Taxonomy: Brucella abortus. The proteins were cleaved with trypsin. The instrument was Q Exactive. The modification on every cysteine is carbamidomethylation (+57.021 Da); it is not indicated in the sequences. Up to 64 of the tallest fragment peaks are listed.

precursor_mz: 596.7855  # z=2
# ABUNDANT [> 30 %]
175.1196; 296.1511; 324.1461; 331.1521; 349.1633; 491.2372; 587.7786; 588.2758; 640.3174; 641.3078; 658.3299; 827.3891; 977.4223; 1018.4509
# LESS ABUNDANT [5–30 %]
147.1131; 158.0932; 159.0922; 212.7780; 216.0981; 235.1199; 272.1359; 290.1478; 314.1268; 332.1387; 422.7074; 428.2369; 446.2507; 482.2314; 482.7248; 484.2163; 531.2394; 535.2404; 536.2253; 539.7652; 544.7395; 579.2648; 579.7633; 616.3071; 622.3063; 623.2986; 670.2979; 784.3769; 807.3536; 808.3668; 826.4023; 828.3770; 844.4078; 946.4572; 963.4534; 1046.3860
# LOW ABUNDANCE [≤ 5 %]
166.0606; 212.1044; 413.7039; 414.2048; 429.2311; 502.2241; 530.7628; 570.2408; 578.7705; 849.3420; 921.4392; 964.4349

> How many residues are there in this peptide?
Residue count: 9.

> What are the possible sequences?
NPHWPDRDR [99%]

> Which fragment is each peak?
{"175.1196": "y1", "491.2372": "y7^2+", "588.2758": "precursor-NH3^2+", "324.1461": "HW internal", "331.1521": "b3-H2O", "296.1511": "HW-CO internal", "641.3078": "y5-NH3", "1018.4509": "b8", "349.1633": "b3", "640.3174": "y5-H2O", "587.7786": "precursor-H2O^2+", "827.3891": "y6-NH3", "658.3299": "y5", "482.7248": "y7-NH3^2+", "428.2369": "y3-H2O", "482.2314": "y7-H2O^2+", "484.2163": "PDRD internal", "539.7652": "y8^2+", "826.4023": "y6-H2O", "235.1199": "PH internal", "422.7074": "y6^2+", "844.4078": "y6", "332.1387": "b3-NH3", "159.0922": "imm(W)", "446.2507": "y3", "272.1359": "y2-H2O", "535.2404": "b4", "158.0932": "y1-NH3", "290.1478": "y2", "963.4534": "y7-H2O", "536.2253": "HWPD internal", "964.4349": "y7-NH3", "414.2048": "y6-H2O^2+ iso1", "413.7039": "y6-H2O^2+", "530.7628": "y8-H2O^2+", "212.1044": "b2"}

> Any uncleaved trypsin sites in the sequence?
1 altogether: after R7.